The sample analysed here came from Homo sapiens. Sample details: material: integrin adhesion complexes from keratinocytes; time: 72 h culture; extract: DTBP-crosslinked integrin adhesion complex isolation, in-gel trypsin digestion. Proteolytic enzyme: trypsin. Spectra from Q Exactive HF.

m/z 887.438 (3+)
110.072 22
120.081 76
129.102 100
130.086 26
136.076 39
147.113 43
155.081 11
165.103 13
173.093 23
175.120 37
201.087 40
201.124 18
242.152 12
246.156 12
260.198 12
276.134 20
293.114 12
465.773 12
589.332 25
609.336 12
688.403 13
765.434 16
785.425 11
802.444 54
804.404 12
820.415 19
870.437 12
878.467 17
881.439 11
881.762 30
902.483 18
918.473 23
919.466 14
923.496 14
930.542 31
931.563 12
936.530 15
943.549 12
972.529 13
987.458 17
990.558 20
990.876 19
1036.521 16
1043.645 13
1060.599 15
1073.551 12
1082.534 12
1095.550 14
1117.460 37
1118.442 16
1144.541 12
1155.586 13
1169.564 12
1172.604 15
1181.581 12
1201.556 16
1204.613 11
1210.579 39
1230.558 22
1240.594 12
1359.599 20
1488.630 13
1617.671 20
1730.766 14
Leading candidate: AEVS(+27.99)ELKC(+57.02)GDLEEELKNVTNNLK
Match confidence: 45%
Competing matches: AEVSELK(+27.99)C(+57.02)GDLEEELKNVTNNLK [30%]
Too few site-determining ions to place the modification firmly.
Assignments (top candidate): 129.102 = y(1)-18, 802.444 = y(7), 147.113 = y(1), 201.087 = b(2), 930.542 = y(8), 881.762 = precursor-17^3, 130.086 = y(1)-17, 589.332 = y(5), 173.093 = a(2), 1230.558 = b(11), 1617.671 = b(14), 1359.599 = b(12), 1730.766 = b(15), 688.403 = y(6), 1488.630 = b(13), 465.773 = y(8)^2, 260.198 = y(2), 881.439 = precursor-18^3, 785.425 = y(7)-17